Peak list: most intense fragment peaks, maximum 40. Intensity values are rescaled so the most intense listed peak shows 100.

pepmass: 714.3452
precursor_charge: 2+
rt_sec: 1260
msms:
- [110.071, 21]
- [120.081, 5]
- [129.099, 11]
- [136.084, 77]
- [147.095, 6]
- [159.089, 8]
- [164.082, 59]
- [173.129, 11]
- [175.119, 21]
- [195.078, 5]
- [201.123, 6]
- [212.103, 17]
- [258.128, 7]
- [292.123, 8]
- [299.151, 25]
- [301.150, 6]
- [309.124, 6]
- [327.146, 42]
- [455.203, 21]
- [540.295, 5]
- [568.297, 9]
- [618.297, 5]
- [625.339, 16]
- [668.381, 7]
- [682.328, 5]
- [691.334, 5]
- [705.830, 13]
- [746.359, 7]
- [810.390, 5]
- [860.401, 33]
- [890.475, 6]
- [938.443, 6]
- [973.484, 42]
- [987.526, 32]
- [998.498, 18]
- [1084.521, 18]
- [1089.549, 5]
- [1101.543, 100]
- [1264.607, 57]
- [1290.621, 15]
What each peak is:
- y1, 175.119
- y4, 618.297
- y5, 746.359
- y6, 860.401
- y7, 973.484
- y8, 1101.543
- y9, 1264.607
- b1, 164.082
- b2, 327.146
- b3, 455.203
- b5, 682.328
- b6, 810.390
- b7, 938.443
- y8-NH3, 1084.521
- a2, 299.151
- prec-NH3²⁺, 705.830
- immonium H, 110.071
- immonium W, 159.089
Proposed sequence: (+26.02)-HYQINQQWER
Est. probability: 0.85
Mods: an acetaldehyde adduct on the N-terminus
Calculated mass: 1426.6742 Da
Mass error: +1.2 ppm
Intensity explained: 63%
Bonds covered: 8 of 9
Organism: Homo sapiens
Measured neutral mass: 1426.676 Da

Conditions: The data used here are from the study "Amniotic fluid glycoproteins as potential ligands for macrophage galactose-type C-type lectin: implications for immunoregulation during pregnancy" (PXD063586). The sample was sourced from Homo sapiens. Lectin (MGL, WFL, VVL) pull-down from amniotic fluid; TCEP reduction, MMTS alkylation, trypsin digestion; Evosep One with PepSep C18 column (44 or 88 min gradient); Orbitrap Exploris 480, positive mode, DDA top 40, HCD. The sample: material: amniotic fluid. Protease: trypsin. Which instrument? Orbitrap Exploris 480.